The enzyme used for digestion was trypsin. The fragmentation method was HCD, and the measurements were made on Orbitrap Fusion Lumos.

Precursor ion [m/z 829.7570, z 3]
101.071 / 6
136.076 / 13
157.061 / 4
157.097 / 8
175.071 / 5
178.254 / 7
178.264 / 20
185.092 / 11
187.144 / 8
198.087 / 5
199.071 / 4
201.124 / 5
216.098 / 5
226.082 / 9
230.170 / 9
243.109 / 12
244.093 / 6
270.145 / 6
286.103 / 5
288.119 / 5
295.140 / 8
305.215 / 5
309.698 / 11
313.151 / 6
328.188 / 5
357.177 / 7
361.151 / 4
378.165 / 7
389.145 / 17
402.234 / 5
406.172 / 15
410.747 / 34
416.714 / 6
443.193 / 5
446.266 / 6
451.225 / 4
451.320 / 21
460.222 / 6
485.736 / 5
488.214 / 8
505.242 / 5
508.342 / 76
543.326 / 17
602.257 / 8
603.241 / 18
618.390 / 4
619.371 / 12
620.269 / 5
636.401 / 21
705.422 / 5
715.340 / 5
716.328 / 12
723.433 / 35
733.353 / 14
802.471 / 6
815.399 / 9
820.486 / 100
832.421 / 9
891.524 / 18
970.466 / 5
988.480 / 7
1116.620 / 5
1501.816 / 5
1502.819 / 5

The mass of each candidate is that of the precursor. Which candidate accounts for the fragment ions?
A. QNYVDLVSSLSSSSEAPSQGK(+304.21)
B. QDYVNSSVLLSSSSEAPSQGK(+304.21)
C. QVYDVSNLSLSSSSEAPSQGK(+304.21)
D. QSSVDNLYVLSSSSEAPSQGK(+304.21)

QNYVDLVSSLSSSSEAPSQGK(+304.21) (A). Matched ions (b and y): 14 for A, 10 for B, 8 for C and 9 for D.

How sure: 99%
Peak assignments:
101.071 → a1
136.076 → Imm-Y
157.061 → int(SS-H2O)
157.097 → int(PS-CO)
175.071 → int(SS)
185.092 → int(PS)
198.087 → int(SQ-H2O)
201.124 → int(SL)
216.098 → int(SQ)
226.082 → b2-NH3
243.109 → b2
288.119 → int(SEA)
295.140 → int(PSQ-H2O)
305.215 → whole tag
313.151 → int(PSQ)
328.188 → int(VDL)
378.165 → int(YVD)
389.145 → b3-NH3
402.234 → y5-NH3++
406.172 → b3
410.747 → y5++
446.266 → y6++
451.320 → y1
488.214 → b4-NH3
505.242 → b4
508.342 → y2
602.257 → b5-H2O
603.241 → b5-NH3
618.390 → y3-H2O
619.371 → y3-NH3
620.269 → b5
636.401 → y3
705.422 → y4-H2O
715.340 → b6-H2O
716.328 → b6-NH3
723.433 → y4
733.353 → b6
802.471 → y5-H2O
815.399 → b7-NH3
820.486 → y5
832.421 → b7
891.524 → y6
988.480 → b9-H2O